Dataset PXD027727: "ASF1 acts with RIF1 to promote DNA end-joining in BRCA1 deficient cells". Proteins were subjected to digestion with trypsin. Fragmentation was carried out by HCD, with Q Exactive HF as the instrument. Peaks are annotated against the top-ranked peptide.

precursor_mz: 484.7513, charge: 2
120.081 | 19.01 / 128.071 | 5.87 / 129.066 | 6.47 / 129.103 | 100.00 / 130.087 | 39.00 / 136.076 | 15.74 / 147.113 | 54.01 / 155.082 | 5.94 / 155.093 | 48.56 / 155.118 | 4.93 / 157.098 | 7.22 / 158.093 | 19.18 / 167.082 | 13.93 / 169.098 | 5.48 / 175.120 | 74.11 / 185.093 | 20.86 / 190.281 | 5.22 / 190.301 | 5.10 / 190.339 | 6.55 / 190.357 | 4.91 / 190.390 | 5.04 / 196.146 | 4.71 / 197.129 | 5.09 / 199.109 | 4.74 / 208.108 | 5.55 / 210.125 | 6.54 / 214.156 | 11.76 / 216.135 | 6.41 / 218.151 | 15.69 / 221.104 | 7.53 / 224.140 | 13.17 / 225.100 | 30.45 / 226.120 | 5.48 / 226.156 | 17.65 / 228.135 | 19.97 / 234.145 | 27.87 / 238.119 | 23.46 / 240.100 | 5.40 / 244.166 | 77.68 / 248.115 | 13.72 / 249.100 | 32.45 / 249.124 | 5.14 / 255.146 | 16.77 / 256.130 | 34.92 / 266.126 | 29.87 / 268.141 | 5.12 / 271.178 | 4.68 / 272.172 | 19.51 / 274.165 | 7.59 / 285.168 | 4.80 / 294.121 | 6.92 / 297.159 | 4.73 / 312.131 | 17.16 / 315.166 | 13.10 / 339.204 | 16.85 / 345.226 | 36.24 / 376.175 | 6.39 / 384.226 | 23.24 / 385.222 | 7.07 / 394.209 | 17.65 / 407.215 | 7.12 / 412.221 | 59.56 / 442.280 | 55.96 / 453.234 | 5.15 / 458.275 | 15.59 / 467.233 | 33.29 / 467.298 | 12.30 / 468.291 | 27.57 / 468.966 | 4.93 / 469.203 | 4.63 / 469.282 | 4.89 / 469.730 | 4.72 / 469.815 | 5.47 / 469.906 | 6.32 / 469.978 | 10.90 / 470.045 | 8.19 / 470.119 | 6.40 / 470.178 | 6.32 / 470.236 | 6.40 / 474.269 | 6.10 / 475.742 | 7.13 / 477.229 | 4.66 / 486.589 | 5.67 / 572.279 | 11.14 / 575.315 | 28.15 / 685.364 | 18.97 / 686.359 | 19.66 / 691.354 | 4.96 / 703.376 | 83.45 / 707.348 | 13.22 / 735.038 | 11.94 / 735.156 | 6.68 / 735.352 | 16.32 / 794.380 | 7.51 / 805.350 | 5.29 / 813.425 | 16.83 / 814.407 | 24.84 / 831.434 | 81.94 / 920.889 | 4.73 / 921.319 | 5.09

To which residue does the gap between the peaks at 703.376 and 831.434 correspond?
Gap 128.058: glutamine (Q), residue mass 128.059.

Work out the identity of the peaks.
* 175.120 = y1 +R
* 345.226 = y3 +GL
* 474.269 = y4 +E
* 575.315 = y5 +T
* 703.376 = y6 +Q
* 831.434 = y7 +Q
* 266.126 = b2 +HQ
* 794.380 = b7
* 158.093 = y1-NH3
* 271.178 = y2-NH3
* 685.364 = y6-H2O
* 813.425 = y7-H2O
* 814.407 = y7-NH3
* 407.215 = y7-H2O++
* 249.100 = b2-NH3
* 376.175 = b3-H2O
* 475.742 = precursor-H2O++

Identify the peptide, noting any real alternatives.
* HQQTEGLR	high, 99%

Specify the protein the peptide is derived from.
Zinc finger homeobox protein 4 (ZFHX4, Q86UP3), residues 1045 to 1052.